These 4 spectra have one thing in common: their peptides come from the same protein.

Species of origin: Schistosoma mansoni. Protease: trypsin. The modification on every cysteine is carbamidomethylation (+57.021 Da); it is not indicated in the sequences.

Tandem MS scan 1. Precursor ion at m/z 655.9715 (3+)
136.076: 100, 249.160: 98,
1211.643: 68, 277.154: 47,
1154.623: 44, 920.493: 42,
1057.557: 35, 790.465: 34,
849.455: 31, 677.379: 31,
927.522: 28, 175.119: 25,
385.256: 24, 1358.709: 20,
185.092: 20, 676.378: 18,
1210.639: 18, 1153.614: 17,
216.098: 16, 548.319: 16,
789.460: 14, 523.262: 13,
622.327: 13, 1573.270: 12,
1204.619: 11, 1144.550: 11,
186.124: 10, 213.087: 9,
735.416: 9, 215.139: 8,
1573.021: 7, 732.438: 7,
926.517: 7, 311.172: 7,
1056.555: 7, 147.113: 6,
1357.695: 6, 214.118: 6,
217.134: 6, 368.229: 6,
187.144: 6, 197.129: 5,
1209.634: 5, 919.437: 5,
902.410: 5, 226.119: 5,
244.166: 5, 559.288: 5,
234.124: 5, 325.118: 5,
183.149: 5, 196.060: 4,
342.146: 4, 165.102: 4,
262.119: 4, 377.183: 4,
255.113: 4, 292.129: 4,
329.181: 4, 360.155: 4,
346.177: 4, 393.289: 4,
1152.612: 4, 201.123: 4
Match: DPFQNCFHANLVNSFR (99%)
Interpreted peaks:
| m/z | ion |
|---|---|
| 175.119 | y1 |
| 185.092 | a2 |
| 213.087 | b2 |
| 342.146 | b3-H2O |
| 360.155 | b3 |
| 523.262 | y4 |
| 622.327 | y5 |
| 735.416 | y6 |
| 849.455 | y7 |
| 920.493 | y8 |
| 1057.557 | y9 |
| 1204.619 | y10 |

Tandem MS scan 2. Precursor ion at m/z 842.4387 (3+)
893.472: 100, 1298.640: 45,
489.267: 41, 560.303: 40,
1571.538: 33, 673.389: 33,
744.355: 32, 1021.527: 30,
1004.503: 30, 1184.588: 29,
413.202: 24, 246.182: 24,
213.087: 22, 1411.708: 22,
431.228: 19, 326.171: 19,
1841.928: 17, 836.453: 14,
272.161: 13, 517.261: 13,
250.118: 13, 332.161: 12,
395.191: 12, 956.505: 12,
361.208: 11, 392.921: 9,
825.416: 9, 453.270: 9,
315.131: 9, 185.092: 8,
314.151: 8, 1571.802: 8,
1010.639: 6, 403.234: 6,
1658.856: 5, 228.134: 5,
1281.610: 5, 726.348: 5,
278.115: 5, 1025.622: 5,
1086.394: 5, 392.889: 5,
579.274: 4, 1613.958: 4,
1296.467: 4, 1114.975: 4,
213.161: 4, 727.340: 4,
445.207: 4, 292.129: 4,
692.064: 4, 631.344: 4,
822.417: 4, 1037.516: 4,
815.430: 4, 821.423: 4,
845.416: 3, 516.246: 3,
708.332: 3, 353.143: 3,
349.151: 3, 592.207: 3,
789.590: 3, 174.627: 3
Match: SAIPDLSPSFVINYQGYLAGADVK (99%)
Interpreted peaks:
| m/z | ion |
|---|---|
| 185.092 | int(SP) |
| 213.087 | int(PD) |
| 213.161 | int(VI) |
| 228.134 | int(IN) |
| 246.182 | y2 |
| 250.118 | int(NY-CO) |
| 272.161 | b3 |
| 278.115 | int(NY) |
| 292.129 | int(YQ) |
| 314.151 | int(PSF-H2O) |
| 315.131 | int(AGAD) |
| 326.171 | int(IPD) |
| 332.161 | int(PSF) |
| 349.151 | int(YQG) |
| 361.208 | y3 |
| 413.202 | int(PDLS) |
| 431.228 | int(PSFV) |
| 489.267 | y5 |
| 560.303 | y6 |
| 673.389 | y7 |
| 836.453 | y8 |
| 893.472 | y9 |
| 1004.503 | y10-NH3 |
| 1021.527 | y10 |
| 1184.588 | y11 |
| 1281.610 | y12-NH3 |
| 1298.640 | y12 |
| 1411.708 | y13 |
| 1841.928 | y17 |

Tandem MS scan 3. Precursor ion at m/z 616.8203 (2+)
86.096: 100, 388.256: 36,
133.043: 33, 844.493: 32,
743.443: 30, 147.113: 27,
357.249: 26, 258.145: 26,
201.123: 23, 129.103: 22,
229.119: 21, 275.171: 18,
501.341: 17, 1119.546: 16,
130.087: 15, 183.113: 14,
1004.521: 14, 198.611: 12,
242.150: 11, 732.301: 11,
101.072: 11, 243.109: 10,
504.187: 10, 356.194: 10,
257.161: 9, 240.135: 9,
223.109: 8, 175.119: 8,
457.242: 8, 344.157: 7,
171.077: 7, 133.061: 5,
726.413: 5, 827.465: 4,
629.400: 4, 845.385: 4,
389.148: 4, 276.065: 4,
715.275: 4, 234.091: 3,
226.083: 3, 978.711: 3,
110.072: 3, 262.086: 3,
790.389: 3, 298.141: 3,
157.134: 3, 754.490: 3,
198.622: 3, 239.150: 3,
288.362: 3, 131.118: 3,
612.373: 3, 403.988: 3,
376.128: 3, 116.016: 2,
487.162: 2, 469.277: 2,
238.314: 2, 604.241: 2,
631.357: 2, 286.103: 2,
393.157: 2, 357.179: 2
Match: LDCTNQILQK (99%)
Interpreted peaks:
| m/z | ion |
|---|---|
| 86.096 | L/I immonium |
| 101.072 | Q immonium |
| 129.103 | y1-H2O |
| 130.087 | y1-NH3 |
| 133.043 | C(cam) immonium |
| 147.113 | y1 |
| 201.123 | a2 |
| 229.119 | b2 |
| 234.091 | int(CT-CO) |
| 242.150 | int(QI) |
| 243.109 | int(NQ) |
| 257.161 | y2-H2O |
| 258.145 | y2-NH3 |
| 262.086 | int(CT) |
| 275.171 | y2 |
| 276.065 | int(DC) |
| 344.157 | int(TNQ) |
| 356.194 | int(NQI) |
| 376.128 | int(CTN) |
| 388.256 | y3 |
| 389.148 | b3 |
| 457.242 | int(TNQI) |
| 469.277 | int(NQIL) |
| 501.341 | y4 |
| 504.187 | int(CTNQ) |
| 604.241 | b5 |
| 612.373 | y5-NH3 |
| 629.400 | y5 |
| 715.275 | b6-NH3 |
| 726.413 | y6-NH3 |
| 732.301 | b6 |
| 743.443 | y6 |
| 827.465 | y7-NH3 |
| 844.493 | y7 |
| 845.385 | b7 |
| 1004.521 | y8 |
| 1119.546 | y9 |

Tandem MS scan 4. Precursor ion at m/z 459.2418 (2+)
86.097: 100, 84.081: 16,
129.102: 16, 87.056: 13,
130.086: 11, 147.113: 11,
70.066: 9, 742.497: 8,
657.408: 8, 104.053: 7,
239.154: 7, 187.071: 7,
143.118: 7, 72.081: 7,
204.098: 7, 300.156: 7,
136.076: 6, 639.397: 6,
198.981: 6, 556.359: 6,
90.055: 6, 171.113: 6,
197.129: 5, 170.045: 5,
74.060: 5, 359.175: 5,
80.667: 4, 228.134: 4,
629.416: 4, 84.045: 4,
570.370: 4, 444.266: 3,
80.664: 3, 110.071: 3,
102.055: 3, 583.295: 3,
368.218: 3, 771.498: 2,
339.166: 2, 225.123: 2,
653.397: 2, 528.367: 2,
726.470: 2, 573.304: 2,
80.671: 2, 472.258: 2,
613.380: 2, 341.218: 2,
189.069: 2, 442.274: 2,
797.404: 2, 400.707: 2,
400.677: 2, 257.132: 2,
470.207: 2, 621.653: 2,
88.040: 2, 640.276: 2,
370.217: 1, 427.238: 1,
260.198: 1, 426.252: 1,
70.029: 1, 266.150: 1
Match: MGIGLELNA (98%)
Interpreted peaks:
| m/z | ion |
|---|---|
| 84.045 | E-H2O immonium |
| 86.097 | L/I immonium |
| 87.056 | N immonium |
| 90.055 | y1 |
| 102.055 | E immonium |
| 104.053 | M immonium |
| 187.071 | y2-NH3 |
| 189.069 | b2 |
| 204.098 | y2 |
| 228.134 | int(GIG) |
| 300.156 | y3-NH3 |
| 341.218 | int(GIGL) |
| 359.175 | b4 |
| 444.266 | a5 |
| 472.258 | b5 |
| 583.295 | b6-H2O |

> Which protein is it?
Voltage-dependent anion-selective channel protein 1 (G4VN15).

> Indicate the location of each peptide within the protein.
DPFQNCFHANLVNSFR (102-117), SAIPDLSPSFVINYQGYLAGADVK (131-154), LDCTNQILQK (155-164), MGIGLELNA (272-280).

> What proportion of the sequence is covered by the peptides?
59 of 280 residues (21%).